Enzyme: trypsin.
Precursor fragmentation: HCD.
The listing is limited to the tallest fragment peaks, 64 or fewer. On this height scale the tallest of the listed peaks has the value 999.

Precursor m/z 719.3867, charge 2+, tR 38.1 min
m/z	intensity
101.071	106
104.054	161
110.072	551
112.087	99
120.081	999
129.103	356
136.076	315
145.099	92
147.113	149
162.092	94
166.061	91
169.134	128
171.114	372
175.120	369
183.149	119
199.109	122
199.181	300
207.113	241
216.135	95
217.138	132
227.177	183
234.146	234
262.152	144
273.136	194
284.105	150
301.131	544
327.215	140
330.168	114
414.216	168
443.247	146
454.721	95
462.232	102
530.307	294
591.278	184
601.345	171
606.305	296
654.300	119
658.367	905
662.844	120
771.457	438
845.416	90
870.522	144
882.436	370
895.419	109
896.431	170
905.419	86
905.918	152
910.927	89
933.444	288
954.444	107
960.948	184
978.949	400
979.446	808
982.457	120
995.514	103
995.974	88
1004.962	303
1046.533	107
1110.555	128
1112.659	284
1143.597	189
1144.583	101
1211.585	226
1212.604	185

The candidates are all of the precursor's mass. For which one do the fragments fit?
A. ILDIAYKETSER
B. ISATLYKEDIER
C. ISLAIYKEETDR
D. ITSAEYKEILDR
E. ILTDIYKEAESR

Answer: E
In terms of matched b and y ions, the counts are 5 for A, 2 for B, 2 for C, 2 for D and 12 for E.

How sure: 99%
Peak identities:
y7 882.436
y1 175.120
imm. Y 136.076
a2 199.181
y10++ 606.305
y10 1211.585
y5 591.278
b2 227.177
b4 443.247
y2 262.152
y9 1110.555
y11++ 662.844
internal LTD 330.168
y8 995.514
y4 462.232
imm. R-NH3 112.087